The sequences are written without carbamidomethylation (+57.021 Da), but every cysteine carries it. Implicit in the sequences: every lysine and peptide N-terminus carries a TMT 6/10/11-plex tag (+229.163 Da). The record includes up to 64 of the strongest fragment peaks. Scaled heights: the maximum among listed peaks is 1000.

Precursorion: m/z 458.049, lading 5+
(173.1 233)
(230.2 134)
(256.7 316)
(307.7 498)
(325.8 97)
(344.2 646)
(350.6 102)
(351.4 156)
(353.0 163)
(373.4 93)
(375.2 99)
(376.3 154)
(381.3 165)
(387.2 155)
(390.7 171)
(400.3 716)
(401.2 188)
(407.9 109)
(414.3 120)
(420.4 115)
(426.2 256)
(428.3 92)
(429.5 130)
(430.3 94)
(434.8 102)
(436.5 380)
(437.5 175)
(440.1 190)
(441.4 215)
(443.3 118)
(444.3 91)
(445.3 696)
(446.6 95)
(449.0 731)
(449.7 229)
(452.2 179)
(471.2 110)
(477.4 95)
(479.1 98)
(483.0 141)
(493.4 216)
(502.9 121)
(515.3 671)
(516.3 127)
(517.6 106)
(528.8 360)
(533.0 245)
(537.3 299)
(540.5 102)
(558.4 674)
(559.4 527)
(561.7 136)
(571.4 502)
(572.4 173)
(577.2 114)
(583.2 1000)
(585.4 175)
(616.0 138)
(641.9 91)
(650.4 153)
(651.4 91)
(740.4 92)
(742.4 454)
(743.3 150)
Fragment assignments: 376.3: y1 +K, 307.7: y3++ +TH, 583.2: y13+++, 344.2: b1 +N, 540.5: b3 +PV, 528.8: b8++, 585.4: b9++ +L, 641.9: b10++ +L, 558.4: b13+++ +M[Oxidation]QD
Possible peptides:
* NPVHNGHALLM[Oxidation]QDTHK (high, 99%)
Chemical formula: C93[13C]8H162N28[15N]2O28S | Share of listed intensity explained: 24% | Bonds covered: 7 of 15 | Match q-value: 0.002 | Protein's organism: Homo sapiens | Precursor neutral mass: 2285.209 Da

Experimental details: The analysed material came from Homo sapiens. Experimental condition: fraction: 5. The digesting enzyme was trypsin. Run on Orbitrap Fusion Lumos, fragmented with CID. Fragment tolerance: 0.5 m/z.